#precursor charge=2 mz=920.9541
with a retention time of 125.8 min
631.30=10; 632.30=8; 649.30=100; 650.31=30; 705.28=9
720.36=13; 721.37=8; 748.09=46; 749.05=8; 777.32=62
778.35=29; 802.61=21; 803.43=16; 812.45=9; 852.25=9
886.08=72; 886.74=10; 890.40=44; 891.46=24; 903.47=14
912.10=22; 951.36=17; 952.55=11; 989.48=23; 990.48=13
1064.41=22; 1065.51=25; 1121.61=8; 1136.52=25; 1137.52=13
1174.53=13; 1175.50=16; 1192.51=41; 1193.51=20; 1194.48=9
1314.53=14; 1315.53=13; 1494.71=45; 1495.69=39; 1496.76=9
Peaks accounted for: [(649.30, "y6+"), (720.36, "y7+"), (777.32, "y8+"), (890.40, "y9+"), (989.48, "y10+"), (1136.52, "y11+"), (1494.71, "y14+"), (748.09, "y14++"), (705.28, "b6+"), (852.25, "b7+"), (951.36, "b8+"), (1064.41, "b9+"), (1121.61, "b10+"), (1192.51, "b11+"), (631.30, "y6-H2O+"), (1174.53, "b11-H2O+"), (1175.50, "b11-NH3+"), (912.10, "p-H2O++"), (650.31, "y6+ iso1"), (778.35, "y8+ iso1"), (891.46, "y9+ iso1"), (952.55, "b8+ iso1"), (990.48, "y10+ iso1"), (1137.52, "y11+ iso1"), (1193.51, "b11+ iso1"), (1495.69, "y14+ iso1")]
Matches: {"MSQPNFFVLGAPGFSNK": "fairly high"}
Modified residues: none; Molecular formula: C85H125N21O23S; Calculated mass: 1839.8978 Da; Error: -2.2 ppm; Bond coverage: 7 of 16; Precursor neutral mass: 1839.894 Da; Residues the ladder does not order: M1-Q3, P4-F6, P12-K17

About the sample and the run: The sample material stems from Magallana gigas. Recorded for this sample: material: gill mitochondria; extract: phosphoprotein-enriched mitochondrial proteins. Enzyme: trypsin. The peptide ions were fragmented by CID. Fragment tolerance: 0.5 m/z.